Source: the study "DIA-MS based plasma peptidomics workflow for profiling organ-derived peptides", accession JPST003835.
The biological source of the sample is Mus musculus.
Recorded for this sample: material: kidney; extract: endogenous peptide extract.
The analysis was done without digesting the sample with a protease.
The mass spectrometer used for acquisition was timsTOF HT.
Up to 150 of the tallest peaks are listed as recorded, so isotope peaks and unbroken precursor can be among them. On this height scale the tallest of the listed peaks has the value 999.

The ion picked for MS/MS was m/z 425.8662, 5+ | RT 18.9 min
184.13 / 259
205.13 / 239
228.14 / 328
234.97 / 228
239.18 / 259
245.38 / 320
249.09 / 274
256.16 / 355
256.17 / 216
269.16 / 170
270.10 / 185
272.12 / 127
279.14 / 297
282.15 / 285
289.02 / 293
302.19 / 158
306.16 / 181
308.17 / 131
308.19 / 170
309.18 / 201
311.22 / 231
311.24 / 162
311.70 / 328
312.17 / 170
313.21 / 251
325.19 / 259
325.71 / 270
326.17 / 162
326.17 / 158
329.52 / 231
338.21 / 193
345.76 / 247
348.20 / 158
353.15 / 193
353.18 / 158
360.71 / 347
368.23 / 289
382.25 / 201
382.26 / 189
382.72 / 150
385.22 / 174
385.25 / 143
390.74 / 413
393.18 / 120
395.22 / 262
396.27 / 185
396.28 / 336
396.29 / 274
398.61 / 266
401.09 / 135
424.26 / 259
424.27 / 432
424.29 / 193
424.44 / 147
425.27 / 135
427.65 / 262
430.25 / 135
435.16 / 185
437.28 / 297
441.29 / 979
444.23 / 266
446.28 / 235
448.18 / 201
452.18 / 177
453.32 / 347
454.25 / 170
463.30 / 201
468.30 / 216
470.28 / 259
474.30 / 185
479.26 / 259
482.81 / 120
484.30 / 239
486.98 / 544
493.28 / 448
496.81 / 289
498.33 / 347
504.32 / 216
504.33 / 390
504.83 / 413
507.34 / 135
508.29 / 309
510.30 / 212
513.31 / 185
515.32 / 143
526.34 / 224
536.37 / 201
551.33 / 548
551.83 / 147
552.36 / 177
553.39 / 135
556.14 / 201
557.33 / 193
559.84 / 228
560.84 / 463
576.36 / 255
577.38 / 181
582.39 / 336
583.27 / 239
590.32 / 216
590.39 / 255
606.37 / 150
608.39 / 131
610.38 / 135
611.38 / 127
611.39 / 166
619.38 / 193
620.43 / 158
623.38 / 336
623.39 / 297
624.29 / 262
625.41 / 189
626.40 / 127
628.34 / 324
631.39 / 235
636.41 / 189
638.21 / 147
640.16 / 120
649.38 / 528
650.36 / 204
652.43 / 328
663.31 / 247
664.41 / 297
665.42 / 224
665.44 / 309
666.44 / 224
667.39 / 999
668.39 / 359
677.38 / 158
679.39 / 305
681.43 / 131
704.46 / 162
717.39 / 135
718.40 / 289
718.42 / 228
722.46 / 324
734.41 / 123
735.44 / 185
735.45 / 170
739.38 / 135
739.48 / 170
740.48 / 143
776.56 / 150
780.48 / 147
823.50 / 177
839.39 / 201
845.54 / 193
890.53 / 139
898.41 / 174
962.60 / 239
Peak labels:
- 269.16: y2
- 382.25: y3
- 510.30: y4
- 623.39: y5
- 504.32: y8++
- 681.43: y11++
- 486.98: y12+++
- 228.14: b2
- 325.19: b3
- 552.36: b5
- 667.39: b6
- 382.72: b7++
- 559.84: b10++
- 493.28: y4-NH3
- 606.37: y5-NH3
- 734.41: y6-NH3
- 308.17: b3-NH3
- 649.38: b6-H2O
- 650.36: b6-NH3
- 551.33: b10-NH3++
- 551.83: b10-NH3++ M+1
- 668.39: b6 M+1
Suggested sequence: ARPVKDPLLQKKQLQLLH (strong)
Modified residues: none; Theoretical neutral mass: 2124.2895 Da; Matched intensity: 18%; Cleavages seen: 10 of 17; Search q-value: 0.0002; Measured neutral mass: 2124.295 Da